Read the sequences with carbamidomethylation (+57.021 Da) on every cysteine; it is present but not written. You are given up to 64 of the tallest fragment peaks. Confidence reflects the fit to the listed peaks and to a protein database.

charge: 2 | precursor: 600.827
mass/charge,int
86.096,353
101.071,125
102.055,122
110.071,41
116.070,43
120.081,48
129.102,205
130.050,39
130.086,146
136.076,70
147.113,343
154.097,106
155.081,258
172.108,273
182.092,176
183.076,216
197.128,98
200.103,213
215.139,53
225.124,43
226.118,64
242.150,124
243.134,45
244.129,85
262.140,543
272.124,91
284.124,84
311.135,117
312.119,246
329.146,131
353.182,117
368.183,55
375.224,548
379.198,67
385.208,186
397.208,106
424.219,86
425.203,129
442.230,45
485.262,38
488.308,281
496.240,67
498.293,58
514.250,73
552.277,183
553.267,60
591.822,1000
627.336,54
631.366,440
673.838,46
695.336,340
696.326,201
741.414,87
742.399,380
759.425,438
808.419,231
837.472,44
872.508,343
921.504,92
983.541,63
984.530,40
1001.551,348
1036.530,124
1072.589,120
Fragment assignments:
147.113,y1
262.140,y2
375.224,y3
488.308,y4
631.366,y5
759.425,y6
872.508,y7
1001.551,y8
1072.589,y9
200.103,b2
329.146,b3
442.230,b4
129.102,y1-H2O
130.086,y1-NH3
244.129,y2-H2O
741.414,y6-H2O
742.399,y6-NH3
983.541,y8-H2O
984.530,y8-NH3
182.092,b2-H2O
183.076,b2-NH3
311.135,b3-H2O
312.119,b3-NH3
424.219,b4-H2O
425.203,b4-NH3
552.277,b5-H2O
553.267,b5-NH3
695.336,b6-H2O
696.326,b6-NH3
808.419,b7-H2O
921.504,b8-H2O
1036.530,b9-H2O
101.071,a1
172.108,a2
591.822,prec-H2O++
215.139,EL-CO internal
225.124,EL-H2O internal
242.150,LQ internal
243.134,EL internal
272.124,QE[+14.0157] internal
385.208,LQE[+14.0157] internal
485.262,E[+14.0157]ILD internal
498.293,LQE[+14.0157]I internal
514.250,ELQE[+14.0157] internal
86.096,L/I immonium
102.055,E immonium
Best candidate: QAELQE[+14.0157]ILDK
Certainty: probable, 90%
Alternative assignments: n/a
Molecular formula: C52H89N13O19
Precursor neutral mass: 1199.639 Da

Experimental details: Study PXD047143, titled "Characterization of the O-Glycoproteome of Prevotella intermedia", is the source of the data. The sample comes from Prevotella intermedia ATCC 25611 = DSM 20706. The sample: strain: ATCC 25611. Proteolytic enzyme: trypsin. Data were collected on Orbitrap Fusion Lumos.